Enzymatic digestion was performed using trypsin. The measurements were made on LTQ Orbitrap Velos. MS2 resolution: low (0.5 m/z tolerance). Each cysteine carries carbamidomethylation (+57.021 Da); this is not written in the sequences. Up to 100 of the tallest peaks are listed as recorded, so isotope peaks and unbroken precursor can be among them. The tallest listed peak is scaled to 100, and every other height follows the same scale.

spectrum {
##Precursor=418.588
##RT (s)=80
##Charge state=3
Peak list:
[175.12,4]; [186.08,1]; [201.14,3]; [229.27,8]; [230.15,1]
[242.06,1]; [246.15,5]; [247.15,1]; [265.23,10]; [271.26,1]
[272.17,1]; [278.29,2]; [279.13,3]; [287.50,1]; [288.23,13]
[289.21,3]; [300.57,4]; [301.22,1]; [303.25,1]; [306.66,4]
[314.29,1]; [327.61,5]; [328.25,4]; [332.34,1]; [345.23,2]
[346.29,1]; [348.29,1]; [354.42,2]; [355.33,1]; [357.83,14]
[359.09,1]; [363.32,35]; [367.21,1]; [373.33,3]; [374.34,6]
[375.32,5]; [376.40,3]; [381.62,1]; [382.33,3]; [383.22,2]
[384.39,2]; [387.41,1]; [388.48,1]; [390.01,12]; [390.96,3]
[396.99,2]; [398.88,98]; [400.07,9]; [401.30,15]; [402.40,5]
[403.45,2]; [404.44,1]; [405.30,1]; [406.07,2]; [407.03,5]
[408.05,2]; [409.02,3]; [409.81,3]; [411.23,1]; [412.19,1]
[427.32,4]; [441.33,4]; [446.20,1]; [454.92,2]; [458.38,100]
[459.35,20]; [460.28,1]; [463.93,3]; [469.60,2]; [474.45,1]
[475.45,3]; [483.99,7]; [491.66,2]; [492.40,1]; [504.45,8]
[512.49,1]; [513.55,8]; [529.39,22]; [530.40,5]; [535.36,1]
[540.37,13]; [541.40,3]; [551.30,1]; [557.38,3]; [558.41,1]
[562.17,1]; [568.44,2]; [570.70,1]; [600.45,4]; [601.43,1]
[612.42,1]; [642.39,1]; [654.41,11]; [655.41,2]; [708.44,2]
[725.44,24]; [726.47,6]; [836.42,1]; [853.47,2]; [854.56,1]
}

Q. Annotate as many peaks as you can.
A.
y1 +R	175.12
y2 +L	288.23
y3 +I	401.30
y4 +G	458.38
y5 +A	529.39
y5(2+)	265.23
y6 +A	600.45
y7(2+) +N	357.83
y9(2+) +LV	463.93
y10(2+) +V	513.55
b2 +LD	229.27
b3 +V	328.25
b5 +LV	540.37
b6 +N	654.41
b7 +A	725.44
b7(2+)	363.32
b8(2+) +A	398.88
b9 +G	853.47
b9(2+)	427.32
b7-NH3	708.44
b8-H2O(2+)	390.01
y3 iso1	402.40
y4 iso1	459.35
y5 iso1	530.40
b5 iso1	541.40
y6 iso1	601.43
b6 iso1	655.41
b7 iso1	726.47
b9 iso1	854.56

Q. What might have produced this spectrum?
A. LDVLVNAAGILR
ID confidence: near certain, 99%

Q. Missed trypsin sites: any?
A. Count: 0.

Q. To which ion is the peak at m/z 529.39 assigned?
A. The identity of the m/z 529.39 peak is y5: the last 5 residues (AGILR), charge 1+.

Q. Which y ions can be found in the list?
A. y1, y2, y3, y4, y5, y6, y7, y9 and y10.

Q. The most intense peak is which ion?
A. It is y4 at m/z 458.38: the last 4 residues (GILR), charge 1+.